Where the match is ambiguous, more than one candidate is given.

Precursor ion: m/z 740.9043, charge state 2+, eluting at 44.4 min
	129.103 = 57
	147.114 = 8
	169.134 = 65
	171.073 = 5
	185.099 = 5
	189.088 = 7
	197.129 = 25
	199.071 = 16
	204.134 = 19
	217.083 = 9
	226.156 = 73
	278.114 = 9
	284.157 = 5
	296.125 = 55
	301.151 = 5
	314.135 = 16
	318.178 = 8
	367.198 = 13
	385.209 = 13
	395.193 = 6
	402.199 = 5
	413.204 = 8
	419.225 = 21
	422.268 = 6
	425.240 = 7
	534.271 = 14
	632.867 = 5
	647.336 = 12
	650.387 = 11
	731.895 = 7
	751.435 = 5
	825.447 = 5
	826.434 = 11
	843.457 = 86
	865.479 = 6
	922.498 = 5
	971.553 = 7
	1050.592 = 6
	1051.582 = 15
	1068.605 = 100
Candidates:
1. ESPVPKPVLDTNGK - 99%
Monoisotopic mass: 1479.7933 Da
Error: +0.5 ppm
Matched intensity: 90%
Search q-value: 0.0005
Identified fragments: 1068.605: y10, 843.457: y8, 226.156: internal-PK, 169.134: internal-PV-CO, 129.103: y1-H2O, 296.125: b3-H2O, 197.129: internal-PV, 419.225: y4, 204.134: y2, 314.135: b3, 199.071: b2-H2O, 1051.582: y10-NH3, 385.209: a4, 647.336: y6, 650.387: internal-PKPVLD, 826.434: y8-NH3, 217.083: b2, 318.178: y3, 147.114: y1, 413.204: b4, 731.895: parent-H2O++, 425.240: internal-PVLD, 189.088: a2, 971.553: y9, 395.193: b4-H2O, 1050.592: y10-H2O, 825.447: y8-H2O, 632.867: y12++, 402.199: y4-NH3, 301.151: y3-NH3

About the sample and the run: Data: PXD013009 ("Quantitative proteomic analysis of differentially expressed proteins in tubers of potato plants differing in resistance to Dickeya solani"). Organism: Solanum tuberosum. Sample conditions: material: tuber tissue. Cleaved with trypsin. The mass spectrometer was Q Exactive.